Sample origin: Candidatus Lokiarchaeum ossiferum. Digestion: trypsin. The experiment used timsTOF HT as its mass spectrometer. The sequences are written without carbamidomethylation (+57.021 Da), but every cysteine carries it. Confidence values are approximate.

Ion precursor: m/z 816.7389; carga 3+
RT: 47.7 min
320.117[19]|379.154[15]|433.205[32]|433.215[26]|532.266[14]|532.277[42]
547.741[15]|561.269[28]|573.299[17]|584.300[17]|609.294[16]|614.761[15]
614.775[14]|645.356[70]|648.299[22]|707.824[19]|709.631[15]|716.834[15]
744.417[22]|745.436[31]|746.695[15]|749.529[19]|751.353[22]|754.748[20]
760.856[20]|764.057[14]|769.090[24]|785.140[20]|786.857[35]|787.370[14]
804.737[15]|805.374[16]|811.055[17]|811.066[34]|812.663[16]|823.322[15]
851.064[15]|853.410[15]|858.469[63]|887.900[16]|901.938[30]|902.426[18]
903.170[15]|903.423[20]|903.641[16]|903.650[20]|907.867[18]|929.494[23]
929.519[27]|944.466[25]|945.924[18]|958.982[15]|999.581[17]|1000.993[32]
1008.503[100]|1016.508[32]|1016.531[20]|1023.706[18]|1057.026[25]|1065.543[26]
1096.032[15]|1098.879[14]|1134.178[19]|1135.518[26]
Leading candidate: N[+0.9840]GFIQSLKDDPSQ[+0.9840]SANVLGEAQK
Assignment confidence: 85%
Next best: none found
Molecular formula: C104H166N28O40
Monoisotopic mass: 2447.1816 Da
Mass error: +5.4 ppm
Protein: Immunoglobulin G-binding protein A (spa, P38507)
Order not shown by the fragments: N1-I4, L7-S12, G19-K23
What each peak is: y19++ = 1008.503, y6+ = 645.356, y8+ = 858.469, y5+ = 532.277, b15-H2O++ = 786.857, b4+ = 433.205, b5+ = 561.269, y18++ = 944.466, y9+ = 929.494, b6+ = 648.299, y7+ = 744.417, b14-H2O++ = 751.353, y10+ = 1016.531, b13-H2O++ = 707.824, b17++ = 902.426, precursor-NH3+++ = 811.055, y11++ = 573.299, b13++ = 716.834, b18++ = 958.982, b15-NH3++ = 787.370